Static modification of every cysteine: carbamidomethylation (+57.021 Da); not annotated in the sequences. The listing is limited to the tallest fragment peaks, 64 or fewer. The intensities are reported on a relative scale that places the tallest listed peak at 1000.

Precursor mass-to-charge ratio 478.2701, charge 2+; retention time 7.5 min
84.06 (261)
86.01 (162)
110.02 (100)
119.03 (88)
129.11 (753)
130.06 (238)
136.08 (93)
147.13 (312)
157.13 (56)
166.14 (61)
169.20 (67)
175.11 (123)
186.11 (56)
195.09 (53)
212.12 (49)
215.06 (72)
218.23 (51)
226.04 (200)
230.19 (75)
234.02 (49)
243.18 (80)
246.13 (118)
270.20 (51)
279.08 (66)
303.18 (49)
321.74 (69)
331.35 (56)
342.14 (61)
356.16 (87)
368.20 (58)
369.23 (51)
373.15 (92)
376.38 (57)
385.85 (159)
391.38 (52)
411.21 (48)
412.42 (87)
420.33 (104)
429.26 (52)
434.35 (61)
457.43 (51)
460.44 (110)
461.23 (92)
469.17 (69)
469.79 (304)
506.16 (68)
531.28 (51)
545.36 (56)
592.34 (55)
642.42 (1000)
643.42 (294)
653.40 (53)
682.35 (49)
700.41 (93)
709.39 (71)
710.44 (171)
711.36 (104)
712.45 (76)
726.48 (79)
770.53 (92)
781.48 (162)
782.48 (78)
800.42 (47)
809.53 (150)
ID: KGEAGLPGAR
Chance of being right: 0.75
Could also be: ANKPGDVVR (0.10)
Marked peaks, assuming the first:
immonium L/I: 86.01
y1-H2O: 157.13
b2-NH3: 169.20
y1: 175.11
b2: 186.11
y2: 246.13
y3: 303.18
b4-H2O: 368.20
y8^2: 385.85
b7: 653.40
b8: 710.44
b8 13C: 711.36
y8: 770.53
b9: 781.48
b9 13C: 782.48
y9-H2O: 809.53

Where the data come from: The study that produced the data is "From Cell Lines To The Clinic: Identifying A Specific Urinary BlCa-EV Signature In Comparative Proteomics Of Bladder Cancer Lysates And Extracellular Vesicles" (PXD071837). The sample was sourced from Homo sapiens. Cleavage enzyme: trypsin. Fragmentation by HCD; spectra measured on Orbitrap Eclipse. The fragment scans are low resolution (about ±0.5 m/z).